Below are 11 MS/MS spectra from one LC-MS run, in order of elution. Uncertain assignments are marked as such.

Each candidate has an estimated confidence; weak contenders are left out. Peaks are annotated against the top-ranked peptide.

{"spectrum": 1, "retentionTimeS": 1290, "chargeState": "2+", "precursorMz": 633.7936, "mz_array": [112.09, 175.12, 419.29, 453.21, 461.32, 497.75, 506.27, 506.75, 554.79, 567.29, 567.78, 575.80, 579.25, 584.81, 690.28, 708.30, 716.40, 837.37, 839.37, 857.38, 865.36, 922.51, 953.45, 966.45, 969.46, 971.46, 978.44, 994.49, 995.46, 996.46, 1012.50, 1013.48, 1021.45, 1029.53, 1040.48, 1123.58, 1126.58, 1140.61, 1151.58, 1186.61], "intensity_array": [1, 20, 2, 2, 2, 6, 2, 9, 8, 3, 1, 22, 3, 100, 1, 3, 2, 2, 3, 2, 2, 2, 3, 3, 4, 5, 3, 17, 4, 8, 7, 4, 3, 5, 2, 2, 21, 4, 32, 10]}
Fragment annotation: 175.12 [y1], 453.21 [y3], 461.32 [b1], 579.25 [y5-H3PO4], 708.30 [y6-H3PO4], 716.40 [b4-H3PO4], 994.49 [b6-H3PO4], 497.75 [b6-H3PO4 2+], 584.81 [p-H3PO4 2+], 112.09 [imm. R-NH3]
Top hit: [+304.2071]-REGS[+79.9663]YDR
Reliability: 0.95
Other possibilities: none close
Matched intensity: 46%
Backbone bonds with an ion: 3 of 6
Source protein: Nuclear receptor coactivator 5 (Ncoa5, Q91W39)

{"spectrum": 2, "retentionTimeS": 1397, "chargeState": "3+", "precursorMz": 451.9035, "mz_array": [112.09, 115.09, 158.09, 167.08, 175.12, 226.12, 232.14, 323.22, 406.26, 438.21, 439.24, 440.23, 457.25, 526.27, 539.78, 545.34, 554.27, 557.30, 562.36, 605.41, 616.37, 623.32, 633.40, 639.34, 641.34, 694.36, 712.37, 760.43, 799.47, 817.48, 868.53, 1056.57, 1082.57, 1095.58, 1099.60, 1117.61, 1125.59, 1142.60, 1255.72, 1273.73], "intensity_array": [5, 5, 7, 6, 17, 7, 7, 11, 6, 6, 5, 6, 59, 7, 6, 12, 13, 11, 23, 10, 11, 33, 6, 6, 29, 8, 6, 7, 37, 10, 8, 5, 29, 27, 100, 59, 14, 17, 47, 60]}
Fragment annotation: 175.12 [y1], 232.14 [y2], 457.25 [y4], 406.26 [b1], 562.36 [b2], 633.40 [b3], 158.09 [y1-NH3], 439.24 [y4-H2O], 440.23 [y4-NH3], 526.27 [y5-H3PO4], 623.32 [y6-H3PO4], 694.36 [y7-H3PO4], 545.34 [b2-NH3], 616.37 [b3-NH3], 799.47 [b5-H3PO4], 605.41 [a3], 112.09 [imm. R-NH3]
Top hit: [+304.2071]-TRAPS[+79.9663]PQGR
Reliability: 0.99
Other possibilities: none close
Matched intensity: 35%
Backbone bonds with an ion: 6 of 8
Source protein: Ubiquitin carboxyl-terminal hydrolase MINDY-1 (Mindy1, Q76LS9)

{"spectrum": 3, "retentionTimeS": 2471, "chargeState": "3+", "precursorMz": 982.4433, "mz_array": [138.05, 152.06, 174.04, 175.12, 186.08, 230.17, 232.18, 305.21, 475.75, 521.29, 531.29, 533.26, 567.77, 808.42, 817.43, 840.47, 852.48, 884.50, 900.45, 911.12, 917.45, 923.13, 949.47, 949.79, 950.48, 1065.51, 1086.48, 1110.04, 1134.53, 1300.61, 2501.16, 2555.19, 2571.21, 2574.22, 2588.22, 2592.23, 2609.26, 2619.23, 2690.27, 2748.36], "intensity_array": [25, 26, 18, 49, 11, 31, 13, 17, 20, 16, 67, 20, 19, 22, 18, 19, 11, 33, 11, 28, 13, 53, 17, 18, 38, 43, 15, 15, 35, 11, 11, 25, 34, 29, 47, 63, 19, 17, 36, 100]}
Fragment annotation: 175.12 [y1], 531.29 [y4], 521.29 [b2], 950.48 [b6], 475.75 [b6 2+], 1065.51 [b7], 533.26 [b7 2+], 1086.48 [y9-H3PO4], 808.42 [y11-H3PO4 2+], 1134.53 [b8-H3PO4], 567.77 [b8-H3PO4 2+], 949.79 [p-H3PO4 3+], 305.21 [whole tag]
Top hit: [+304.2071]-TDRGTDDS[+79.9663]PK[+304.2071]NS[+79.9663]QEDLQDR
Reliability: 0.90
Other possibilities: none close
Matched intensity: 34%
Backbone bonds with an ion: 5 of 18
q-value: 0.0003

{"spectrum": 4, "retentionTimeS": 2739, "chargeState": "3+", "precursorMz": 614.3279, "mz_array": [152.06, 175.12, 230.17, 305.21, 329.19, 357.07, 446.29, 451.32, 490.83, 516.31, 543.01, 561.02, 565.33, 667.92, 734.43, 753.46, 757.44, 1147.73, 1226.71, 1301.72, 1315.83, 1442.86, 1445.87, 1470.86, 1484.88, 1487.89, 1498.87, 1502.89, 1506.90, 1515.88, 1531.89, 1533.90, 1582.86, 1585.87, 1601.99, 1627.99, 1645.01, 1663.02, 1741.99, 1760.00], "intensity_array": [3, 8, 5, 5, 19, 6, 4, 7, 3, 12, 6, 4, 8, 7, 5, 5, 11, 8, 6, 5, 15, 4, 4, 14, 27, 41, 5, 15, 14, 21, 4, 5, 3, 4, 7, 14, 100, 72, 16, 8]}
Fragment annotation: 175.12 [y1], 329.19 [y3], 490.83 [b3 2+], 305.21 [whole tag]
Top hit: [+304.2071]-K[+304.2071]SRVS[+79.9663]VS[+79.9663]PGR
Reliability: 0.80
Other possibilities: [+304.2071]-K[+304.2071]S[+79.9663]RVSVS[+79.9663]PGR (0.05)
Source protein: Serine/arginine repetitive matrix protein 1 (Srrm1, Q52KI8)

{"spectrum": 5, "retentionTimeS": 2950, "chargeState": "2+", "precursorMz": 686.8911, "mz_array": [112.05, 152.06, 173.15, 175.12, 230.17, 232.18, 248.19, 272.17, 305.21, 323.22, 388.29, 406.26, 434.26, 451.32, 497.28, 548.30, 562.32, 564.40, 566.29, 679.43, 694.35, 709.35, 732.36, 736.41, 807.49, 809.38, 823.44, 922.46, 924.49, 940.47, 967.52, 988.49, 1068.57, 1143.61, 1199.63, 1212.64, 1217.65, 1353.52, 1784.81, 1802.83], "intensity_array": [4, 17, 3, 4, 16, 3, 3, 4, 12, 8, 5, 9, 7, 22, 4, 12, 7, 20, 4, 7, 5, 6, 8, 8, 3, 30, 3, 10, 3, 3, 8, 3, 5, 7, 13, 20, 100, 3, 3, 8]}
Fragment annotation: 451.32 [y1], 807.49 [y5], 967.52 [y6], 406.26 [b1], 566.29 [b2], 922.46 [b6], 305.21 [whole tag]
Top hit: [+304.2071]-TC[+57.0215]VADAK[+304.2071]
Reliability: 0.98
Other possibilities: none close
Matched intensity: 16%
Backbone bonds with an ion: 3 of 6
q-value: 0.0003
Source protein: Rho GTPase-activating protein 45 (Arhgap45, Q3TBD2)

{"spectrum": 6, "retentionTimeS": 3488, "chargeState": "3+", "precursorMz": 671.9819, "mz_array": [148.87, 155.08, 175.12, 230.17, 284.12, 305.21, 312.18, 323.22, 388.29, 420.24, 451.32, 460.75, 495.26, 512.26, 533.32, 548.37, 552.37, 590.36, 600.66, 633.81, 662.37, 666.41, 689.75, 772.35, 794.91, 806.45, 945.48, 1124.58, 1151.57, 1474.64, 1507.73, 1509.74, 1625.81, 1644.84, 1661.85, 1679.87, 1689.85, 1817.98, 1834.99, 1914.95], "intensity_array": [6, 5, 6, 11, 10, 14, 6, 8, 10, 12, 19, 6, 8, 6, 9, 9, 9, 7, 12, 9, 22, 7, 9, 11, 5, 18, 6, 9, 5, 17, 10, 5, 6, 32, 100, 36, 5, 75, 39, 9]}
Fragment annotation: 451.32 [y1], 552.37 [y2], 666.41 [y3], 590.36 [b2], 806.45 [b4-H3PO4], 460.75 [b6-H3PO4 2+], 305.21 [whole tag]
Top hit: [+304.2071]-REFS[+79.9663]GGS[+79.9663]YNTK[+304.2071]
Reliability: 0.50
Other possibilities: [+304.2071]-REFS[+79.9663]GGSY[+79.9663]NTK[+304.2071] (0.35)
Source protein: Serine/threonine-protein kinase MRCK alpha (Cdc42bpa, Q3UU96)

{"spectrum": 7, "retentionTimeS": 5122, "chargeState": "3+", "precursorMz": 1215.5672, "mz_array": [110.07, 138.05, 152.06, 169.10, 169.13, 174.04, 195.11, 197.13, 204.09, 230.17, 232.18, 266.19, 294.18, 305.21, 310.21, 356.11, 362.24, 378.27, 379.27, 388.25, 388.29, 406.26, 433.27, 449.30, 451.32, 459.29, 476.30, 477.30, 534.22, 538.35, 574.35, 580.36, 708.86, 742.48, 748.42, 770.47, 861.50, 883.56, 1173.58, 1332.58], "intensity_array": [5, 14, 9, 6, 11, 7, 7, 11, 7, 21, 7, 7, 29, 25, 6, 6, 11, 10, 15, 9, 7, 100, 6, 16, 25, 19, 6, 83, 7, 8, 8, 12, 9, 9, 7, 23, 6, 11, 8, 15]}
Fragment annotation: 451.32 [y1], 580.36 [y2], 1173.58 [y7], 708.86 [y9 2+], 406.26 [b1], 477.30 [b2], 574.35 [b3], 770.47 [b5], 883.56 [b6], 1332.58 [y20-H3PO4 2+], 459.29 [b2-H2O], 378.27 [a1], 449.30 [a2], 742.48 [a5], 169.10 [internal AP], 169.13 [internal PV-CO], 195.11 [internal PP], 197.13 [internal PV], 294.18 [internal PPV], 310.21 [internal PVL], 534.22 [internal PTGYD], 305.21 [whole tag]
Top hit: [+304.2071]-TAPPVLPTGYDS[+79.9663]EEEEESRPMSYDEK[+304.2071]
Reliability: 0.35
Other possibilities: [+304.2071]-TAPPVLPT[+79.9663]GYDSEEEEESRPMSYDEK[+304.2071] (0.35); [+304.2071]-TAPPVLPTGYDSEEEEES[+79.9663]RPMSYDEK[+304.2071] (0.15)
Source protein: Bromodomain-containing protein 2 (Brd2, Q7JJ13)

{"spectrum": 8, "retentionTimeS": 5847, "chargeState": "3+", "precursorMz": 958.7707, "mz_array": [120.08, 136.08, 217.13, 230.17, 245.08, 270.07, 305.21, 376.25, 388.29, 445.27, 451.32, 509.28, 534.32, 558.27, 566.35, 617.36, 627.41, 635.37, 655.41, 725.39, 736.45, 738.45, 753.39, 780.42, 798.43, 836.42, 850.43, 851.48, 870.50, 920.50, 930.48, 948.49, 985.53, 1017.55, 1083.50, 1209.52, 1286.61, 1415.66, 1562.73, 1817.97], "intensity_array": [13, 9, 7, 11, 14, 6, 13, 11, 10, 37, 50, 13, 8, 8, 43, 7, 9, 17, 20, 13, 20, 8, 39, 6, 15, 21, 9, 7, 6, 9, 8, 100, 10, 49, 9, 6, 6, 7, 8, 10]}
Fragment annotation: 451.32 [y1], 566.35 [y2], 736.45 [y4], 851.48 [y5], 558.27 [y7 2+], 376.25 [b1], 753.39 [b4], 1083.50 [b7], 920.50 [y6-H3PO4], 1017.55 [y7-H3PO4], 509.28 [y7-H3PO4 2+], 445.27 [b2-H3PO4], 655.41 [b4-H3PO4], 836.42 [b5-H2O], 870.50 [b6-H3PO4], 985.53 [b7-H3PO4], 1286.61 [b10-H3PO4], 1415.66 [b11-H3PO4], 1562.73 [b12-H3PO4], 725.39 [a4], 245.08 [internal ED], 120.08 [imm. F], 305.21 [whole tag]
Top hit: [+304.2071]-AS[+79.9663]PITNDGEDEFVPS[+79.9663]DGLDK[+304.2071]
Reliability: 0.99
Other possibilities: none close
Matched intensity: 63%
Backbone bonds with an ion: 8 of 19
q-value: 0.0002
Source protein: DNA topoisomerase 2-beta (Top2b, Q64511)

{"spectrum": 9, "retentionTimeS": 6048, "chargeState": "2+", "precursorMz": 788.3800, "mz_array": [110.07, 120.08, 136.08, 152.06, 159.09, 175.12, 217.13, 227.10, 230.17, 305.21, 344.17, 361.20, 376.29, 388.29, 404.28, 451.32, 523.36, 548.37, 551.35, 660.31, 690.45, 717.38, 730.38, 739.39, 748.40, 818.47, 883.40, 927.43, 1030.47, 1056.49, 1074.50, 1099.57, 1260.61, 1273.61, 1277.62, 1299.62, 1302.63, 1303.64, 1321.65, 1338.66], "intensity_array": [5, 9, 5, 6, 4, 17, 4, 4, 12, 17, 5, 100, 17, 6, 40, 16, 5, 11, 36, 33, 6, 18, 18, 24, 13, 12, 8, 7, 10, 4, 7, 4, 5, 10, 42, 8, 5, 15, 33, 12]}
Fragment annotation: 175.12 [y1], 361.20 [y2], 660.31 [y5], 404.28 [b1], 551.35 [b2], 344.17 [y2-NH3], 927.43 [y8-H3PO4], 1074.50 [y9-H3PO4], 818.47 [b5-H3PO4], 376.29 [a1], 523.36 [a2], 739.39 [p-H3PO4 2+], 120.08 [imm. F], 159.09 [imm. W], 305.21 [whole tag]
Top hit: [+304.2071]-VFPTS[+79.9663]PSDWR
Reliability: 0.90
Other possibilities: [+304.2071]-VFPT[+79.9663]SPSDWR (0.05)
Matched intensity: 55%
Backbone bonds with an ion: 5 of 9
Source protein: Bifunctional polynucleotide phosphatase/kinase (Pnkp, Q9JLV6)

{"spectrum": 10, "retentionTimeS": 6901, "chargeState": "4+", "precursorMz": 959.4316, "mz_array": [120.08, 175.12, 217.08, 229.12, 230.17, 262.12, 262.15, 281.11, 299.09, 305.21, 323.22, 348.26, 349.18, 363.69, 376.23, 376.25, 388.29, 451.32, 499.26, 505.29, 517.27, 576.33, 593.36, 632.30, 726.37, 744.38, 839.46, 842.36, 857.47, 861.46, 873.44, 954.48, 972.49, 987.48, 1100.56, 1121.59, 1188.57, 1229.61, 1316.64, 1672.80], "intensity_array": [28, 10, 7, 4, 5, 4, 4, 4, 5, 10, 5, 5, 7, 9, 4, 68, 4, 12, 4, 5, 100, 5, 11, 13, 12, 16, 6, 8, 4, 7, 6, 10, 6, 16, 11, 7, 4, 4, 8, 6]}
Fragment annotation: 175.12 [y1], 262.15 [y2], 349.18 [y3], 517.27 [y5], 632.30 [y6], 873.44 [y8], 987.48 [y9], 1100.56 [y10], 1229.61 [y11], 1316.64 [y12], 1672.80 [y15], 376.25 [b1], 842.36 [b5], 499.26 [y5-H2O], 744.38 [b5-H3PO4], 857.47 [b6-H3PO4], 972.49 [b7-H3PO4], 1188.57 [b9-H3PO4], 348.26 [a1], 217.08 [internal DT], 229.12 [internal DL], 120.08 [imm. F], 305.21 [whole tag]
Top hit: [+304.2071]-APS[+79.9663]SDLDTDAEGDDFELLDQSELNQLDPASSR
Reliability: 0.50
Other possibilities: [+304.2071]-APSS[+79.9663]DLDTDAEGDDFELLDQSELNQLDPASSR (0.45)
Source protein: Reticulophagy regulator 3 (Retreg3, Q9CQV4)

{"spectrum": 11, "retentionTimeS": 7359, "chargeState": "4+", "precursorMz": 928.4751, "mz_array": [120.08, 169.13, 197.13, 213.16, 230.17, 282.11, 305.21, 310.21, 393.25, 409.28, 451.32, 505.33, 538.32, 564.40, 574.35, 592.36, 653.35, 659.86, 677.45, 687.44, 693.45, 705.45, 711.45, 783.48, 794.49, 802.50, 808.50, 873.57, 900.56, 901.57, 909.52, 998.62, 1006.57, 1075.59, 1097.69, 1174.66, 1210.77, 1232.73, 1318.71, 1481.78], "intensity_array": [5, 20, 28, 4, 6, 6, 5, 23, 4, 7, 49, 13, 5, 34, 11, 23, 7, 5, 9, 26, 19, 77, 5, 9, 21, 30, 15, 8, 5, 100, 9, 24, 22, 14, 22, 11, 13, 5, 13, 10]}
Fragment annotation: 451.32 [y1], 564.40 [y2], 693.45 [y3], 794.49 [y4], 909.52 [y5], 1006.57 [y6], 505.33 [b2], 592.36 [b3], 705.45 [b4], 802.50 [b5], 901.57 [b6], 998.62 [b7], 1097.69 [b8], 1210.77 [b9], 1075.59 [y7-H3PO4], 1174.66 [y8-H3PO4], 1318.71 [y10-H3PO4], 659.86 [y10-H3PO4 2+], 1481.78 [y11-H3PO4], 574.35 [b3-H2O], 687.44 [b4-H2O], 677.45 [a4], 873.57 [a6], 169.13 [internal PV-CO], 197.13 [internal PV], 213.16 [internal VL], 310.21 [internal LPV], 393.25 [internal PVPV], 409.28 [internal VPVL], 538.32 [internal PVLVE], 653.35 [internal PVLVED], 305.21 [whole tag]
Top hit: [+304.2071]-SISLPVPVLVEDTSSSSEYGSVS[+79.9663]PDTELK[+304.2071]
Reliability: 0.98
Other possibilities: none close
Matched intensity: 92%
Backbone bonds with an ion: 14 of 28
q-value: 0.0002
Source protein: Mitogen-activated protein kinase kinase kinase 5 (Map3k5, O35099)

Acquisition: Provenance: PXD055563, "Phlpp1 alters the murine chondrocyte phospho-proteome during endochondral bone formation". Origin (species): Mus musculus. Sample conditions: material: chondrocytes; extract: phosphopeptide enriched (Fe-NTA); fraction: 03. Cleaved with trypsin. What were the spectra measured on? Orbitrap Fusion Lumos.